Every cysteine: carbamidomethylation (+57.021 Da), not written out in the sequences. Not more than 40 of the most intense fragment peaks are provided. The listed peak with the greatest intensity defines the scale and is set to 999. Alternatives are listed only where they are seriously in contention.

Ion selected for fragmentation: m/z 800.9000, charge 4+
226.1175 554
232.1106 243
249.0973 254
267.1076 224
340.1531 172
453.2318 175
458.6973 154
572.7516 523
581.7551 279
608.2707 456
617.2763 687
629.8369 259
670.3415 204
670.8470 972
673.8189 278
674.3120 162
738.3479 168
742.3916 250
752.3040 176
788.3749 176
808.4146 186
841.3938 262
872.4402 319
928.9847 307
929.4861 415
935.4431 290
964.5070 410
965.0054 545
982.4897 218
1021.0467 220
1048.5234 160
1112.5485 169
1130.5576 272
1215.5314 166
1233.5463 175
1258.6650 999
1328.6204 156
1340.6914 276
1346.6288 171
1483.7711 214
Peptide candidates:
  EHSSLGHADLDALQQNPQPLIFHMEMLK as its M+1 isotope (85%)
  anything else (15%)
Modified residues: none | Share of listed intensity explained: 52% | Source protein: AH receptor-interacting protein (AIP, O00170) | Protein positions: 129-156 | Species: Homo sapiens | Observed mass: 3199.571 Da (M+1 peak) | Order not shown by the fragments: E1-H2, S3-D11, Q14-N16, P17-Q18, P19-L20, H23-K28
Peak identities:
m/z 1258.6650: y10
m/z 617.2763: b12 2+
m/z 226.1175: internal PQ
m/z 572.7516: b11-H2O 2+
m/z 608.2707: b12-H2O 2+
m/z 935.4431: y7
m/z 581.7551: b11 2+
m/z 673.8189: b13 2+
m/z 629.8369: y10 2+
m/z 249.0973: b2-H2O
m/z 742.3916: y12 2+
m/z 267.1076: b2
m/z 1483.7711: y12
m/z 788.3749: y6
m/z 1233.5463: b12
m/z 1346.6288: b13
m/z 1215.5314: b12-H2O
m/z 1048.5234: y8
m/z 1328.6204: b13-H2O
m/z 458.6973: b9-H2O 2+

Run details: Material from Homo sapiens was analysed. The sample: material: glioblastoma cell line cells. The method of fragmentation was HCD.